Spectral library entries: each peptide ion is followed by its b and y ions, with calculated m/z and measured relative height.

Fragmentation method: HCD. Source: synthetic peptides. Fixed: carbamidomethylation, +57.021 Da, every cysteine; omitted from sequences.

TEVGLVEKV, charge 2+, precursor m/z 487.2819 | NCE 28
118.086 = 20 y1, 231.098 = 999 b2, 246.181 = 180 y2, 330.166 = 80 b3,
372.237 = 40 y7^2, 375.224 = 170 y3, 387.187 = 30 b4, 474.292 = 130 y4,
500.271 = 30 b5, 587.376 = 70 y5, 599.340 = 20 b6, 644.398 = 579 y6,
728.383 = 10 b7, 743.466 = 859 y7, 872.509 = 70 y8

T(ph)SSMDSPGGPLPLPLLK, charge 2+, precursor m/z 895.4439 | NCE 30
147.113 = 120 y1, 260.197 = 110 y2, 356.085 = 70 b3, 470.334 = 649 y4,
551.355 = 260 y11^2, 594.871 = 100 y12^2, 680.471 = 480 y6, 717.905 = 50 y14^2,
890.607 = 240 y8, 947.629 = 160 y9, 1004.650 = 160 y10, 1101.703 = 999 y11,
1188.735 = 340 y12, 1303.762 = 210 y13, 1434.802 = 130 y14

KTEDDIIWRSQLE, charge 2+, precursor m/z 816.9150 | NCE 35
148.060 = 125 y1, 230.150 = 219 b2, 261.145 = 140 y2, 359.193 = 125 b3,
389.203 = 16 y3, 474.219 = 250 b4, 476.235 = 16 y4, 579.301 = 47 b9^2,
589.246 = 296 b5, 622.817 = 31 b10^2, 632.336 = 437 y5, 686.846 = 172 b11^2,
702.330 = 156 b6, 743.388 = 94 b12^2, 815.415 = 140 b7, 818.416 = 952 y6,
931.500 = 999 y7, 1001.494 = 47 b8, 1044.584 = 733 y8, 1157.595 = 47 b9,
1159.611 = 531 y9, 1244.627 = 47 b10, 1274.638 = 375 y10, 1372.686 = 31 b11,
1403.680 = 359 y11, 1504.728 = 328 y12

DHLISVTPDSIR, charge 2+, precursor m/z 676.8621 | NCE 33
175.119 = 50 y1, 253.093 = 999 b2, 366.177 = 809 b3, 375.235 = 150 y3,
479.261 = 130 b4, 566.293 = 30 b5, 587.315 = 100 y5, 619.349 = 30 y11^2,
665.362 = 10 b6, 688.362 = 150 y6, 766.409 = 10 b7, 787.431 = 130 y7,
874.463 = 639 y8, 987.547 = 559 y9, 1100.631 = 310 y10

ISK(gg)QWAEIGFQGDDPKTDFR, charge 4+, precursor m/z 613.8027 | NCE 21
201.123 = 30 b2, 322.187 = 130 y2, 379.203 = 30 b5^2, 382.208 = 170 y6^2,
414.722 = 110 b6^2, 442.542 = 30 y11^3, 461.549 = 20 y12^3, 479.243 = 180 b7^2,
499.244 = 110 y13^3, 525.746 = 80 y9^2, 535.785 = 110 b8^2, 542.258 = 20 y14^3,
564.296 = 50 b9^2, 565.937 = 20 y15^3, 571.320 = 40 b4, 589.775 = 120 y10^2,
627.964 = 20 y16^3, 637.830 = 20 b10^2, 663.310 = 230 y11^2, 691.820 = 999 y12^2,
701.859 = 20 b11^2, 748.362 = 320 y13^2, 751.363 = 60 y18^3, 757.399 = 80 b5,
763.410 = 60 y6, 780.373 = 100 y19^3, 812.884 = 310 y14^2, 828.436 = 70 b6,
845.397 = 40 b14^2, 848.402 = 60 y15^2, 941.442 = 10 y16^2, 957.479 = 220 b7,
1070.563 = 20 b8, 1127.584 = 20 b9

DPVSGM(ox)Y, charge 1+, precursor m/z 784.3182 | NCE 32
182.081 = 40 y1, 213.087 = 729 b2, 312.155 = 999 b3, 329.117 = 939 y2,
386.138 = 290 y3, 399.187 = 679 b4, 456.209 = 430 b5, 473.170 = 539 y4,
572.238 = 80 y5, 603.244 = 400 b6, 669.291 = 190 y6

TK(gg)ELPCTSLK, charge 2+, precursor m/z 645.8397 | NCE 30
147.113 = 80 y1, 260.197 = 60 y2, 344.193 = 230 b2, 347.229 = 70 y3,
448.277 = 80 y4, 473.235 = 190 b3, 586.320 = 170 b4, 595.316 = 190 y9^2,
608.307 = 60 y5, 705.360 = 999 y6, 818.444 = 430 y7, 843.403 = 20 b6,
944.451 = 20 b7, 947.487 = 959 y8, 1031.483 = 40 b8, 1144.567 = 30 b9

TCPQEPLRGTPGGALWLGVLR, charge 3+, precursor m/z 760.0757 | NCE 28
175.119 = 10 y1, 262.086 = 220 b2, 444.293 = 50 y4, 557.377 = 50 y5,
569.840 = 60 y11^2, 743.456 = 70 y6, 831.994 = 150 y16^2, 856.540 = 20 y7,
896.515 = 100 y17^2, 960.544 = 50 y18^2, 1009.071 = 999 y19^2, 1041.620 = 10 y10,
1138.673 = 40 y11

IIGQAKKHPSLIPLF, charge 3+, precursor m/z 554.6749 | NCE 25
166.086 = 599 y1, 227.175 = 40 b2, 279.170 = 30 y2, 376.223 = 100 y3,
530.817 = 30 b10^2, 587.359 = 40 b11^2, 643.901 = 849 b12^2, 692.427 = 120 b13^2,
718.425 = 30 y13^2, 748.969 = 999 b14^2, 1060.626 = 10 b10

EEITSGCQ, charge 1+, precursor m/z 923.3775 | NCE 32
147.076 = 559 y1, 259.092 = 869 b2, 307.107 = 999 y2, 364.129 = 300 y3,
372.177 = 300 b3, 451.161 = 360 y4, 473.224 = 280 b4, 552.208 = 529 y5,
665.292 = 310 y6